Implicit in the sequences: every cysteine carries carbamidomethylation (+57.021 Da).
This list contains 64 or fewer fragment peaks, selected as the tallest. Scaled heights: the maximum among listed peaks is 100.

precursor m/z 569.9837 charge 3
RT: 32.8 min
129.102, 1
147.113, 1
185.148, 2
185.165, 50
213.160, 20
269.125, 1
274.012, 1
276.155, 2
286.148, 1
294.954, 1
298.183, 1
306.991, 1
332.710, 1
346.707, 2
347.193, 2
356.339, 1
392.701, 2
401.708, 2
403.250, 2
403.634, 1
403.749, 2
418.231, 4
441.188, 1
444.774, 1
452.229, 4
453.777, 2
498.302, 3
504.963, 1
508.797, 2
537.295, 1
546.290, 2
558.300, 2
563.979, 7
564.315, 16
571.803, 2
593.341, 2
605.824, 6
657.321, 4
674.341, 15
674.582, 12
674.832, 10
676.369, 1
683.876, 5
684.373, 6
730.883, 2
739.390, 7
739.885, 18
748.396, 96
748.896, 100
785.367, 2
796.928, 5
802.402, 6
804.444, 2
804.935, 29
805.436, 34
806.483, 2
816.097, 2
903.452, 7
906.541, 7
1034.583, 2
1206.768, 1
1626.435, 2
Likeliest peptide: VIERPPLTQQQAAQ[+0.9840]K
Confidence in the match: very high
Modified residues: deamidation on Q14
Formula: C74H126N22O24
Explained intensity: 89%
Bonds covered: 14 of 14
Protein: Nucleolar protein 8 (NOL8, Q76FK4)
Precursor neutral mass: 1706.929 Da
Order not fixed by the main ion series: none
Ion assignments: 129.102 = y1-H2O, 147.113 = y1, 185.165 = a2, 213.160 = b2, 276.155 = y2, 286.148 = ER internal, 298.183 = b5(2+), 346.707 = b6(2+), 347.193 = y3, 401.708 = y7(2+), 403.250 = b7(2+), 403.749 = b7(2+) isotope, 418.231 = y4, 444.774 = b8-H2O(2+), 452.229 = y8(2+), 453.777 = b8(2+), 498.302 = b4, 508.797 = b9-H2O(2+), 546.290 = y5, 563.979 = precursor-H2O(3+), 564.315 = precursor-NH3(3+), 605.824 = y11(2+), 657.321 = y6-NH3, 674.341 = y6, 683.876 = y12(2+), 684.373 = y12(2+) isotope, 739.390 = y13-H2O(2+), 739.885 = y13-NH3(2+), 748.396 = y13(2+), 748.896 = y13(2+) isotope, 785.367 = y7-NH3, 802.402 = y7, 804.935 = y14(2+), 805.436 = y14(2+) isotope, 903.452 = y8, 906.541 = b8

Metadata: Origin (species): Homo sapiens. Protease used: trypsin. The fragments were produced by HCD.